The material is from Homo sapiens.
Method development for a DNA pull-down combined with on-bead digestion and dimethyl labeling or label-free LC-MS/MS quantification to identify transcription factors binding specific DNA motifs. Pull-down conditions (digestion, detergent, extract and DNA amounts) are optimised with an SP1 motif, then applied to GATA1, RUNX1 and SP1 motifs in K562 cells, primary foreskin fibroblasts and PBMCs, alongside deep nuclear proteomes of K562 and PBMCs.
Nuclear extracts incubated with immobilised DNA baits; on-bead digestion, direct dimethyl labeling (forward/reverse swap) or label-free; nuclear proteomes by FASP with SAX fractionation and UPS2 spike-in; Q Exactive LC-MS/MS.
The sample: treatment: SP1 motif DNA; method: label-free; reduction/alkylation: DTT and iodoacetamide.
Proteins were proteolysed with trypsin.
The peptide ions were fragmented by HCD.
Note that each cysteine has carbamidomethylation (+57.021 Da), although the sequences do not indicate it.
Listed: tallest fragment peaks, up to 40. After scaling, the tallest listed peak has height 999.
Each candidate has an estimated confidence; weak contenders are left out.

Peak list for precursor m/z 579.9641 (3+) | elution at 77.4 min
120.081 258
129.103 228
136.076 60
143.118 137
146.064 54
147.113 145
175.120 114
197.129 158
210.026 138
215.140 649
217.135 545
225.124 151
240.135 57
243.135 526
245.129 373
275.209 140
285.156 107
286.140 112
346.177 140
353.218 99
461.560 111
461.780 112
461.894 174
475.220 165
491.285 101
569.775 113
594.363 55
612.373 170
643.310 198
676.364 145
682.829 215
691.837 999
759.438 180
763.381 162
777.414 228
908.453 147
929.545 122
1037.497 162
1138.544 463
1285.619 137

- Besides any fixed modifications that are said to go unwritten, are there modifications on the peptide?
  Negative.

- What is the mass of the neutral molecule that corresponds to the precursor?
  1736.870 Da, obtained as 3 × (m/z − 1.00728).

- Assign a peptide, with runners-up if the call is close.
  ELIPFTEMTNASEKK
Confidence: 99%
Lower-ranked matches: -

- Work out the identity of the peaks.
  120.081: Imm-F, 129.103: y1-H2O, 147.113: y1, 215.140: a2, 217.135: int. PF-CO, 225.124: b2-H2O, 243.135: b2, 245.129: int. PF, 275.209: y2, 346.177: int. PFT, 461.560: y12+++, 461.894: y12+++ isotope, 475.220: int. PFTE, 491.285: y4, 569.775: y10++, 643.310: y11++, 676.364: y6, 682.829: y12-H2O++, 691.837: y12++, 777.414: y7, 908.453: y8, 1037.497: y9, 1138.544: y10, 1285.619: y11